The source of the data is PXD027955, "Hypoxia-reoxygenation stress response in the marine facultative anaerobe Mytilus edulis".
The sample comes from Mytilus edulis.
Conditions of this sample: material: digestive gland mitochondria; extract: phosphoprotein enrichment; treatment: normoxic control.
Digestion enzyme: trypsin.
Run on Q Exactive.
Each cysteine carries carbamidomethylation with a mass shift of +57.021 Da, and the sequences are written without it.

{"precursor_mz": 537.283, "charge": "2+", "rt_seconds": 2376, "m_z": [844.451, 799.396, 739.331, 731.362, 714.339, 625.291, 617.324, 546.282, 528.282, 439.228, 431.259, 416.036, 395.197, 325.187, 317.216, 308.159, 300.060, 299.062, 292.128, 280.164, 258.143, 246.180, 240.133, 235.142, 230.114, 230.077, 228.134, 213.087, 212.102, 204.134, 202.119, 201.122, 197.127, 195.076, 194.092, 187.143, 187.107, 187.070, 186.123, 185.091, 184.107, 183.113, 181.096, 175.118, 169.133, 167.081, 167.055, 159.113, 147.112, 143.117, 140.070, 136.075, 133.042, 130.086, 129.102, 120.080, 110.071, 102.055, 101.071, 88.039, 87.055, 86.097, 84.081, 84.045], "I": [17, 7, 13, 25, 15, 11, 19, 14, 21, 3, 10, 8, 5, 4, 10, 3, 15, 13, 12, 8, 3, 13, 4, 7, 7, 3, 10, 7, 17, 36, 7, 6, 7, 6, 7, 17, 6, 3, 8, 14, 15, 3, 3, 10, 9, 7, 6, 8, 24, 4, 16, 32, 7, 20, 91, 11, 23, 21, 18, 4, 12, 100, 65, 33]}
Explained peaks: 84.045: immonium Q-NH3; 84.081: immonium K-NH3; 86.097: immonium L/I; 87.055: immonium N; 88.039: immonium D; 101.071: a1; 129.102: y1-H2O; 130.086: y1-NH3; 147.112: y1; 186.123: y2-H2O; 187.070: internal AD; 187.107: y2-NH3; 202.119: a2; 204.134: y2; 212.102: b2-H2O; 213.087: b2-NH3; 228.134: internal LN; 230.077: internal DN; 230.114: b2; 317.216: y3; 325.187: b3-H2O; 431.259: y4; 439.228: b4-H2O; 528.282: b5; 546.282: y5; 617.324: y6; 625.291: b6-H2O; 714.339: y7-NH3; 731.362: y7; 739.331: b7-H2O; 844.451: y8
ID: QTLNADNLGK
Match probability: 99%
PTMs: none | Calculated monoisotopic mass: 1072.5513 Da | Share of listed intensity explained: 66% | Protein: P-type Cu(+) transporter (MEDL_5641, A0A8S3Q6R1) | Order not fixed by the main ion series: Q1-T2